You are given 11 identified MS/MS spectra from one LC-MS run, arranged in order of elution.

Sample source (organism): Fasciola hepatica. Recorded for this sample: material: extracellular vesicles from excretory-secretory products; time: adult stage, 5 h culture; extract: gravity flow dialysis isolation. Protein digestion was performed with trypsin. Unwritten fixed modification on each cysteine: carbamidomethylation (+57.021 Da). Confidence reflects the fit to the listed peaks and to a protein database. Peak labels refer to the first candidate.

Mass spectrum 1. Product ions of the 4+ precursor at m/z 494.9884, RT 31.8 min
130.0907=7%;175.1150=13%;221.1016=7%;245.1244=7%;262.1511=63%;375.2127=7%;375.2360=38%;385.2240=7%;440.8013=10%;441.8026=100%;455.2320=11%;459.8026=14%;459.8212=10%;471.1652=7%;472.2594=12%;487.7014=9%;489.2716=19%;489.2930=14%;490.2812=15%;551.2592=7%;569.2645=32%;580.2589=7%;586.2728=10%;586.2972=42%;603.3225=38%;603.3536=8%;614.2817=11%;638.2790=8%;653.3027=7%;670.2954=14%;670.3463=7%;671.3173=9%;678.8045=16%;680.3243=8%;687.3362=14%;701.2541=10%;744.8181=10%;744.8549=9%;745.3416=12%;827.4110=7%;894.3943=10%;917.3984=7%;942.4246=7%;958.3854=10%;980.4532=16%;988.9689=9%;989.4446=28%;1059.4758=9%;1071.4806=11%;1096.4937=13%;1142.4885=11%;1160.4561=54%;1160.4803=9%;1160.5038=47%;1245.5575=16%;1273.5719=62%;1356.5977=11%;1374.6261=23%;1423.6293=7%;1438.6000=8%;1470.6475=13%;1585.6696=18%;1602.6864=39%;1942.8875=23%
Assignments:
| m/z | ion |
|---|---|
| 262.15 | y2 |
| 375.24 | y3 |
| 489.27 | y4 |
| 603.32 | y5 |
| 1160.48 | b10 |
| 1273.57 | b11 |
| 1374.63 | b12 |
| 1602.69 | b14 |
| 245.12 | y2-NH3 |
| 472.26 | y4-NH3 |
| 586.30 | y5-NH3 |
| 687.34 | y6-NH3 |
| 1096.49 | b10-CH4SO |
| 1142.49 | b10-H2O |
| 1356.60 | b12-H2O |
| 678.80 | b12-H2O(2+) |
| 1470.65 | b13-H2O |
| 1585.67 | b14-NH3 |
| 988.97 | prec(2+) |
| 471.17 | internal HM[Oxidation]AD |
Putative peptide: TTEKTEHM[Oxidation]ADITNNLSR
Certainty: 90%
Close rivals: none
Chemical formula: C79H133N25O32S
Bond coverage: 6 of 16
From protein: Programmed cell death 6-interacting protein (D915_006038, A0A4E0RX62)
Stretches of unproven order: T1-D10, S16-R17

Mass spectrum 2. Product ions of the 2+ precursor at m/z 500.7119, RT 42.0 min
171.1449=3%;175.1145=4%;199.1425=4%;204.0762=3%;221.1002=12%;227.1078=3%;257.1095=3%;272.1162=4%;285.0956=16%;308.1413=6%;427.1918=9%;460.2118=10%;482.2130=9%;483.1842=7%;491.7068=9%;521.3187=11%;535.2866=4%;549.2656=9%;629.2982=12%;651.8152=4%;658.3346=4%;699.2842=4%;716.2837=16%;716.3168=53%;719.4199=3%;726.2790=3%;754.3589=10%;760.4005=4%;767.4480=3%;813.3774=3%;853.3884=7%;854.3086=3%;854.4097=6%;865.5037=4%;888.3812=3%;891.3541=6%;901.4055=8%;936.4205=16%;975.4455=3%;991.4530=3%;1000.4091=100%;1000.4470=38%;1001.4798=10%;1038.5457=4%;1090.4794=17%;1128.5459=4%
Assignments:
| m/z | ion |
|---|---|
| 482.21 | y3 |
| 629.30 | y4 |
| 716.32 | y5 |
| 853.39 | y6 |
| 427.19 | y6(2+) |
| 699.28 | y5-NH3 |
| 257.11 | a2 |
| 491.71 | prec-H2O(2+) |
| 1000.41 | prec |
Putative peptide: M[Oxidation]HSFFCR
Certainty: 98%
Close rivals: none
Chemical formula: C43H61N13O11S2
Bond coverage: 4 of 6
From protein: ATP-binding cassette sub-family D member 4 (D915_008838, A0A4E0R2E0)
Stretches of unproven order: F5-R7

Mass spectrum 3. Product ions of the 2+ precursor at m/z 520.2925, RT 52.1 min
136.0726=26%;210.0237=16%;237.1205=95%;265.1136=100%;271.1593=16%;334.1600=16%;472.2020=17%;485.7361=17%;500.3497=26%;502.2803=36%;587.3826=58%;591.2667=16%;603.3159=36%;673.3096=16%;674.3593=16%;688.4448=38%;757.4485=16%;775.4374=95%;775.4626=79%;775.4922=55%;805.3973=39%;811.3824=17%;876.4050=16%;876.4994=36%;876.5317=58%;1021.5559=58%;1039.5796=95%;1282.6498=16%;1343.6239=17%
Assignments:
| m/z | ion |
|---|---|
| 500.35 | y4 |
| 587.38 | y5 |
| 688.44 | y6 |
| 775.46 | y7 |
| 876.50 | y8 |
| 265.11 | b2 |
| 757.45 | y7-H2O |
| 237.12 | a2 |
| 136.07 | Y immonium |
Putative peptide: YTSTSLIVR
Certainty: 99%
Close rivals: none
Chemical formula: C46H78N12O15
Bond coverage: 5 of 8
From protein: Lysosomal acid phosphatase (D915_005710, A0A2H1C9D2)
Stretches of unproven order: L6-R9

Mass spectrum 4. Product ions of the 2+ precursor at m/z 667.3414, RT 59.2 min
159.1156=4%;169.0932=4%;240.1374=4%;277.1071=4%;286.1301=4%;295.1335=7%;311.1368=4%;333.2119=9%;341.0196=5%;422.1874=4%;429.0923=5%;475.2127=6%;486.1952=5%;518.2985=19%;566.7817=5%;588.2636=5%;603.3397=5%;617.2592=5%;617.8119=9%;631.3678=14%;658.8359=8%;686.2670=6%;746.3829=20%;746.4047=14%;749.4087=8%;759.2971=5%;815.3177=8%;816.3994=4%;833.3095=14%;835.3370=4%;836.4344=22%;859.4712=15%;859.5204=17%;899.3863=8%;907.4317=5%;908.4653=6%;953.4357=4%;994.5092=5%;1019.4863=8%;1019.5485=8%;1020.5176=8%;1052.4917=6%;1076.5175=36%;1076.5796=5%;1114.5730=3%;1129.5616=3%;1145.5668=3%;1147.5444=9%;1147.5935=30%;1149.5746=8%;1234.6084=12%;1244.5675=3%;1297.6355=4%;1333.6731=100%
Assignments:
| m/z | ion |
|---|---|
| 333.21 | y3 |
| 518.30 | y5 |
| 631.37 | y6 |
| 746.40 | y7 |
| 859.47 | y8 |
| 1147.59 | y11 |
| 1234.61 | y12 |
| 617.81 | y12(2+) |
| 816.40 | b8 |
| 1129.56 | y11-H2O |
| 240.14 | b3-H2O |
| 159.12 | a2 |
| 658.84 | prec-NH3(2+) |
| 1333.67 | prec |
Putative peptide: VSAGCLDINASVK
Certainty: 99%
Close rivals: none
Chemical formula: C55H96N16O20S
Bond coverage: 7 of 12
From protein: Propionyl-CoA carboxylase beta chain, mitochondrial (D915_005471, A0A4E0RBX3)
Stretches of unproven order: A3-C5, N9-A10, S11-K13

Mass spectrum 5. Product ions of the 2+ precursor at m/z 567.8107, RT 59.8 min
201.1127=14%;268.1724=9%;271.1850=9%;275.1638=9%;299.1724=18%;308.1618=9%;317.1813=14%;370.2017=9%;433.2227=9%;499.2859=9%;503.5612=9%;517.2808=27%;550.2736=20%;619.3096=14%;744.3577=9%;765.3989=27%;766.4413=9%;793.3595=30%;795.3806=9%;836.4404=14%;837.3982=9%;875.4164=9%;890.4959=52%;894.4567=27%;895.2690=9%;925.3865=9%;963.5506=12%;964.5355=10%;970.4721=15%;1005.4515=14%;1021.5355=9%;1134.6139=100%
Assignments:
| m/z | ion |
|---|---|
| 765.40 | y6 |
| 836.44 | y7 |
| 1021.54 | y9 |
| 299.17 | b3 |
| 370.20 | b4 |
| 517.28 | b5 |
| 499.29 | y4-H2O |
| 1134.61 | prec |
Putative peptide: LGQAFTELQK
Certainty: 90%
Close rivals: none
Chemical formula: C51H83N13O16
Bond coverage: 4 of 9
From protein: Uncharacterized protein (D915_007071, A0A4E0R2G7)
Stretches of unproven order: G2-Q3, T6-K10

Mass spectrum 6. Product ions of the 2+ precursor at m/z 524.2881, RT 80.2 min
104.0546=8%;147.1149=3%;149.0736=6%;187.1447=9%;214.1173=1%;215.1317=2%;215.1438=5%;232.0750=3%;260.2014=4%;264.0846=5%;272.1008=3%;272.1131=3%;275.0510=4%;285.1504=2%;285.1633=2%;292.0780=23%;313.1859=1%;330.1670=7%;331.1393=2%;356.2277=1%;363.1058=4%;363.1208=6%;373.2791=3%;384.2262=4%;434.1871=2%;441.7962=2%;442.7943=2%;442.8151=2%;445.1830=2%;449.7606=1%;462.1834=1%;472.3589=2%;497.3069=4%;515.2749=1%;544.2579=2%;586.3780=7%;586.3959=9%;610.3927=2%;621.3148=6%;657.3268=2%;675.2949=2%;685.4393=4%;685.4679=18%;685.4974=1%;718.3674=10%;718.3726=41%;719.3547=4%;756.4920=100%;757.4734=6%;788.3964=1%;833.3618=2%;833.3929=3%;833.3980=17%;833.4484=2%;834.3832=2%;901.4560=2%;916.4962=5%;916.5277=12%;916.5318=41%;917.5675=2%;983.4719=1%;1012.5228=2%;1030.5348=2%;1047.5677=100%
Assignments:
| m/z | ion |
|---|---|
| 147.11 | y1 |
| 260.20 | y2 |
| 373.28 | y3 |
| 586.40 | y5 |
| 685.47 | y6 |
| 756.49 | y7 |
| 916.53 | y8 |
| 292.08 | b2 |
| 363.12 | b3 |
| 462.18 | b4 |
| 675.29 | b6 |
| 901.46 | b8 |
| 264.08 | a2 |
| 434.19 | a4 |
| 515.27 | prec-H2O(2+) |
| 1047.57 | prec |
| 313.19 | internal VNV |
| 384.23 | internal AVNV |
| 445.18 | internal CAVN |
| 104.05 | M immonium |
Putative peptide: MCAVNVLLK
Certainty: 99%
Close rivals: none
Chemical formula: C45H82N12O12S2
Bond coverage: 7 of 8
From protein: Myoferlin (D915_000973, A0A4E0RXP6)
Stretches of unproven order: N5-V6

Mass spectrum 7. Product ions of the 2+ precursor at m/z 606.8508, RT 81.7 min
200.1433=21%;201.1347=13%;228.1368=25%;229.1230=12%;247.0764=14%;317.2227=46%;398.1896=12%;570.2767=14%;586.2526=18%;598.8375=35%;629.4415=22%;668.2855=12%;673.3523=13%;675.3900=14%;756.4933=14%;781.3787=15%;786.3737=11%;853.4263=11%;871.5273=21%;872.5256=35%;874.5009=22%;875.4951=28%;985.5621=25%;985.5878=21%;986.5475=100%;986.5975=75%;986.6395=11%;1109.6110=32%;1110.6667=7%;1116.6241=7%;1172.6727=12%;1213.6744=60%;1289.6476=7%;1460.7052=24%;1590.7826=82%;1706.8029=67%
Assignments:
| m/z | ion |
|---|---|
| 317.22 | y3 |
| 756.49 | y7 |
| 871.53 | y8 |
| 985.56 | y9 |
| 228.14 | b2 |
| 200.14 | a2 |
Putative peptide: NLNDQVLVGLK
Certainty: 90%
Close rivals: none
Chemical formula: C53H93N15O17
Bond coverage: 4 of 10
From protein: Thyroid hormone receptor interactor 10 (D915_007128, A0A4E0RZ02)
Stretches of unproven order: N1-L2, Q5-V8, G9-K11

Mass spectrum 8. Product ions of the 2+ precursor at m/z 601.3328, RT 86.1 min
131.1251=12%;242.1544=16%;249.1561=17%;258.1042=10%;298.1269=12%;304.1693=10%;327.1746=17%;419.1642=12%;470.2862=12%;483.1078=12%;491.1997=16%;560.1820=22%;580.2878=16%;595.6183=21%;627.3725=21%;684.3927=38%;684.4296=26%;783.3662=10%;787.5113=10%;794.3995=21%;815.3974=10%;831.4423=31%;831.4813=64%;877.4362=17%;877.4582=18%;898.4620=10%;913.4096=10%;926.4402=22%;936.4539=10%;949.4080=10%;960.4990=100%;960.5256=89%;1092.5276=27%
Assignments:
| m/z | ion |
|---|---|
| 304.17 | y2 |
| 627.37 | y5 |
| 684.39 | y6 |
| 831.48 | y7 |
| 960.53 | y8 |
| 242.15 | b2 |
Putative peptide: LQEFGPLIER
Certainty: 90%
Close rivals: none
Chemical formula: C55H88N14O16
Bond coverage: 5 of 9
From protein: SH3 domain-containing protein (D915_008033, A0A4E0R1N5)
Stretches of unproven order: L1-Q2, P6-I8, E9-R10

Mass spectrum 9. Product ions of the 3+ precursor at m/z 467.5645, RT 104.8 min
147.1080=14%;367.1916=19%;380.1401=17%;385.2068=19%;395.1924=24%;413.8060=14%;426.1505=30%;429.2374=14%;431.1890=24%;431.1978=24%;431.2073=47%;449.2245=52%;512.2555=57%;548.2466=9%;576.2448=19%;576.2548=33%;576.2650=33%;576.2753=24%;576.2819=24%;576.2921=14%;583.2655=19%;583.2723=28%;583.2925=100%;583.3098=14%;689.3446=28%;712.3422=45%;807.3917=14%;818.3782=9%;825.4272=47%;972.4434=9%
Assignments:
| m/z | ion |
|---|---|
| 512.26 | y4 |
| 583.29 | y5 |
| 712.34 | y6 |
| 825.43 | y7 |
| 972.44 | y8 |
| 429.24 | b4 |
| 576.27 | b5 |
| 689.34 | b6 |
| 807.39 | y7-H2O |
Putative peptide: LTDVM[Oxidation]LEAFMSK
Certainty: 90%
Close rivals: none
Chemical formula: C61H101N13O20S2
Bond coverage: 5 of 11
From protein: Lysosome-associated membrane glycoprotein (D915_004818, A0A4E0RDE9)
Stretches of unproven order: L1-V4, F9-K12

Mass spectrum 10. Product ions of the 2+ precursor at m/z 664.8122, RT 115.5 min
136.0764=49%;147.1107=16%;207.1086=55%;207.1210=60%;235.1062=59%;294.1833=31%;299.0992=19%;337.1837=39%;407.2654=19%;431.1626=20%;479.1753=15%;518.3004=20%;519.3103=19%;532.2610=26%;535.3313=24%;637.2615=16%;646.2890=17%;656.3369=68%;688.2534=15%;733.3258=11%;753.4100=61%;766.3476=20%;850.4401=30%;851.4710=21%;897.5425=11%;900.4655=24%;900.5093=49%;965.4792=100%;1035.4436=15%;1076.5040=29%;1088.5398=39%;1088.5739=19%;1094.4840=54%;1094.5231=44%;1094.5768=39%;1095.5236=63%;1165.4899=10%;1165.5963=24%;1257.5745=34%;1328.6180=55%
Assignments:
| m/z | ion |
|---|---|
| 147.11 | y1 |
| 294.18 | y2 |
| 407.27 | y3 |
| 535.33 | y4 |
| 850.44 | y6 |
| 965.48 | y7 |
| 1094.52 | y8 |
| 1257.57 | y9 |
| 235.11 | b2 |
| 479.18 | b4 |
| 1035.44 | b8 |
| 518.30 | y4-NH3 |
| 1076.50 | y8-H2O |
| 1165.49 | b9-NH3 |
| 1328.62 | prec |
| 136.08 | Y immonium |
Putative peptide: AYEDWEQLFK
Certainty: 99%
Close rivals: none
Chemical formula: C63H85N13O19
Bond coverage: 8 of 9
From protein: Uncharacterized protein (D915_000174, A0A4E0RKP4)
Stretches of unproven order: W5-E6

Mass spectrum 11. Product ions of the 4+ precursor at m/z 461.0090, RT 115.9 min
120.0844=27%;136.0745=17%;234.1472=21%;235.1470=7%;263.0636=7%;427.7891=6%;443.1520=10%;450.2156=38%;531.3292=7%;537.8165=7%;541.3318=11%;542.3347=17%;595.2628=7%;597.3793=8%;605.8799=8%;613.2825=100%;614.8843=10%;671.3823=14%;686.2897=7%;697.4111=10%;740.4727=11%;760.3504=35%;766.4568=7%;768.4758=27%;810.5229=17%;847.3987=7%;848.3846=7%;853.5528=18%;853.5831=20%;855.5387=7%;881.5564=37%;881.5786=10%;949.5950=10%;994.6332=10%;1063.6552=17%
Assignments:
| m/z | ion |
|---|---|
| 234.15 | y2 |
| 450.22 | y4 |
| 613.28 | y5 |
| 760.35 | y6 |
| 847.40 | y7 |
| 768.48 | b7 |
| 881.56 | b8 |
| 994.63 | b9 |
| 541.33 | b10(2+) |
| 614.88 | b11(2+) |
| 595.26 | y5-H2O |
| 1063.66 | b10-H2O |
| 605.88 | b11-H2O(2+) |
| 740.47 | a7 |
| 136.07 | Y immonium |
Putative peptide: KRGEILALLSFYTDSK
Certainty: 90%
Close rivals: none
Chemical formula: C84H137N21O25
Bond coverage: 7 of 15
From protein: Uncharacterized protein (D915_004263, A0A2H1C5M7)
Stretches of unproven order: K1-A7, T13-D14, S15-K16